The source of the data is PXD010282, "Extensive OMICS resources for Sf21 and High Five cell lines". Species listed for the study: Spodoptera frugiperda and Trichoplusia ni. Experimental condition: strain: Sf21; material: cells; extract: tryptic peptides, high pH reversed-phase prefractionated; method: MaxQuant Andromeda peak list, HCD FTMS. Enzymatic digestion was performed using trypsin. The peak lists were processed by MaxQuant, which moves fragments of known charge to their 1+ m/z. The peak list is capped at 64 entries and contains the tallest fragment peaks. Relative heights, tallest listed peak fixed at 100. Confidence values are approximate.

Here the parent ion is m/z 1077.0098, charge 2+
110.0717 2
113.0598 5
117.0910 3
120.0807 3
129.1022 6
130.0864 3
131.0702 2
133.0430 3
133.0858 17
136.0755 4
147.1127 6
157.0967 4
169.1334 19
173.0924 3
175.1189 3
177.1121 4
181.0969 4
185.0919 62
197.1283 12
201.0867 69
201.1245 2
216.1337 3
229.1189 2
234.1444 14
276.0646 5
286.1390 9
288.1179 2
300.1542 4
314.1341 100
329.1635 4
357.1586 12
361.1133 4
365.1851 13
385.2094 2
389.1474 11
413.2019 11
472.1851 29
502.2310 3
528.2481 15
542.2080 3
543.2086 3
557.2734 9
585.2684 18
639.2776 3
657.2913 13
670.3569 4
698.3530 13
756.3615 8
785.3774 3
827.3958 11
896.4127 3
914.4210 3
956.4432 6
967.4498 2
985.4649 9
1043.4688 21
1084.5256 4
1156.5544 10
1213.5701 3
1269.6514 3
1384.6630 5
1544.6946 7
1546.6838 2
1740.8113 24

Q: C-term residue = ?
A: K = lysine.

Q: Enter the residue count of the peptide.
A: Its length is 19 residues.

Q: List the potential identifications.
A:
1. [+42.0106]-AAEVPVC[+57.0215]DLLSEAVEYMSK	0.99

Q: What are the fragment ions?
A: 147.1127 (y1+), 234.1444 (y2+), 365.1851 (y3+), 528.2481 (y4+), 657.2913 (y5+), 756.3615 (y6+), 827.3958 (y7+), 956.4432 (y8+), 1043.4688 (y9+), 1156.5544 (y10+), 1384.6630 (y12+), 1544.6946 (y13+), 1740.8113 (y15+), 185.0919 (b2+), 314.1341 (b3+), 413.2019 (b4+), 129.1022 (y1-H2O+), 130.0864 (y1-NH3+), 216.1337 (y2-H2O+), 639.2776 (y5-H2O+), 157.0967 (a2+), 286.1390 (a3+), 385.2094 (a4+), 169.1334 (internal VP-CO), 173.0924 (internal AE-CO), 197.1283 (internal VP), 201.0867 (internal AE), 201.1245 (internal LS), 229.1189 (internal EV), 276.0646 (internal C[+57.0215]D), 288.1179 (internal SEA), 300.1542 (internal AEV), 357.1586 (internal PVC[+57.0215]), 389.1474 (internal C[+57.0215]DL), 472.1851 (internal PVC[+57.0215]D), 502.2310 (internal C[+57.0215]DLL), 585.2684 (internal PVC[+57.0215]DL), 698.3530 (internal PVC[+57.0215]DLL), 133.0430 (immonium C(cam)), 136.0755 (immonium Y)